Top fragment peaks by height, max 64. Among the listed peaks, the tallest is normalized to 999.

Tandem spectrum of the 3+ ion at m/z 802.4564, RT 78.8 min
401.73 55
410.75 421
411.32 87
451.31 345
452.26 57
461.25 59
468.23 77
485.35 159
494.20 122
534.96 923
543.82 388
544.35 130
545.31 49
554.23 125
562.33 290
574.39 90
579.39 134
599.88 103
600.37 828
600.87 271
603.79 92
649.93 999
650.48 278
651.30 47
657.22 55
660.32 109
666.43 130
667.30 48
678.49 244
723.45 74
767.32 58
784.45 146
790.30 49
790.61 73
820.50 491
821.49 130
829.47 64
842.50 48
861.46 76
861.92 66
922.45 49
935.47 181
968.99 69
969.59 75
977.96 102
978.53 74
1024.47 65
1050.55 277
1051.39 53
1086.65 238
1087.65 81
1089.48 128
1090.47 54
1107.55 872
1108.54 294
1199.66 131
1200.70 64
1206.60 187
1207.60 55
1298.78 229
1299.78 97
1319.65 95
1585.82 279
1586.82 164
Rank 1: (tmtpro)-GVTPGLGTVLVGDDPGSQK(tmtpro)
ID confidence: 0.99
Chemical formula: C93[13C]14H179N23[15N]4O34 | Monoisotopic mass: 2404.3459 Da | Precursor error: +0.6 ppm | Explained intensity: 84% | Bonds covered: 13 of 18 | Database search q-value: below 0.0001 | Protein: Bifunctional protein FolD (folD, A0A291QER5) | Location: 30-48 | Neutral mass: 2404.347 Da
Identified fragments:
mz,ion
649.93,b11++
534.96,b9-H2O++
1107.55,y8
600.37,b10++
820.50,y5
410.75,y5++
543.82,b9++
451.31,y1
1108.54,y8 isotope
562.33,b3
1585.82,b14
1050.55,y7
678.49,b12++
1086.65,b9
1298.78,b11
1206.60,y9
935.47,y6
1586.82,b14 isotope
784.45,b14-H2O++
579.39,y2
1199.66,b10
666.43,y3
821.49,y5 isotope
1089.48,y8-H2O
554.23,y8++
660.32,y10++
977.96,b18++
1299.78,b11 isotope
1319.65,y10
603.79,y9++
1087.65,b9 isotope
468.23,y6++
861.46,b16-H2O++
723.45,y4
968.99,b18-H2O++
829.47,b6
1200.70,b10 isotope
461.25,b2
452.26,y1 isotope
1207.60,y9 isotope
1090.47,y8-H2O isotope
1051.39,y7 isotope
922.45,y16++
667.30,y3 isotope

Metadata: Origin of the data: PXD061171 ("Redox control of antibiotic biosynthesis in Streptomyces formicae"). Material from Streptomyces formicae was analysed. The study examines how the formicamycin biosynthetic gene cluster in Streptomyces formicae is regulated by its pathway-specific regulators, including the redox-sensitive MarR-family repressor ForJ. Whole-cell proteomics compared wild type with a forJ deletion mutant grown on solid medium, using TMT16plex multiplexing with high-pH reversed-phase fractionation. Proteins were digested with trypsin. The spectra come from Orbitrap Eclipse, and fragmentation was by CID. Fragments were measured at unit resolution, so match them within 0.5 m/z.